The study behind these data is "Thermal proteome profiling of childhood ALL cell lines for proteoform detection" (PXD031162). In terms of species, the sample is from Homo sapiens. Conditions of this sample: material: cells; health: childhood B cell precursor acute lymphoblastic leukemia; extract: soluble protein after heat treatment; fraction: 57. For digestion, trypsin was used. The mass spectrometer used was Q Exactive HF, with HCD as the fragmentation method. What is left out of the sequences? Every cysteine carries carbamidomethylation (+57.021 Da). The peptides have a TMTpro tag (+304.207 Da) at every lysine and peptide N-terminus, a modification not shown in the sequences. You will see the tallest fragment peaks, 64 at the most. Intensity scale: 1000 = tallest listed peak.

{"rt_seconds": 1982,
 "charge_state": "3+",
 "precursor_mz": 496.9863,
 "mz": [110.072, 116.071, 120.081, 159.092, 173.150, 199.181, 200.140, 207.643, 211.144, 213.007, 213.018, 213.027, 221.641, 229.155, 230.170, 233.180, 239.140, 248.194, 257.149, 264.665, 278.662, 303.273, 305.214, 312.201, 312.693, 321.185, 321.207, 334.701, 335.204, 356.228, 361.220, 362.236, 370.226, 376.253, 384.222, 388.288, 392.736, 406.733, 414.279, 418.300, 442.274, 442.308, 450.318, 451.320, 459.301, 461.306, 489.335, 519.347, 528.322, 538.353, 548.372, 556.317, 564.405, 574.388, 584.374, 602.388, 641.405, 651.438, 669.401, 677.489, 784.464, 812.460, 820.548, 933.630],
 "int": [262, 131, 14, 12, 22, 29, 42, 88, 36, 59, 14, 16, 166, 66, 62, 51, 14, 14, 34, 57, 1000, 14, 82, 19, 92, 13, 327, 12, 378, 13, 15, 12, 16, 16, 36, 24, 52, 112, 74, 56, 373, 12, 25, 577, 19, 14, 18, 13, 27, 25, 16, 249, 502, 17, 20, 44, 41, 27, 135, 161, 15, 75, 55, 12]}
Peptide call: HNLE(me)IIK
Conf.: strong, 90%
Runners-up: none in contention
Share of listed intensity explained: 73% | Cleavages seen: 6 of 6 | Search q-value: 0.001 | From protein: DNA-dependent protein kinase catalytic subunit (PRKDC, P78527) | Residues whose order the peaks leave open: none
Ion assignments: Imm-H = 110.072, b1++ = 221.641, int. LE(me)-CO = 229.155, int. LE(me)-H2O = 239.140, int. LE(me) = 257.149, b2++ = 278.662, tag ion = 305.214, b3++ = 335.204, b4++ = 406.733, a1 = 414.279, b1 = 442.274, y1 = 451.320, a2 = 528.322, b2 = 556.317, y2 = 564.405, a3 = 641.405, b3 = 669.401, y3 = 677.489, a4 = 784.464, b4 = 812.460, y4 = 820.548, y5 = 933.630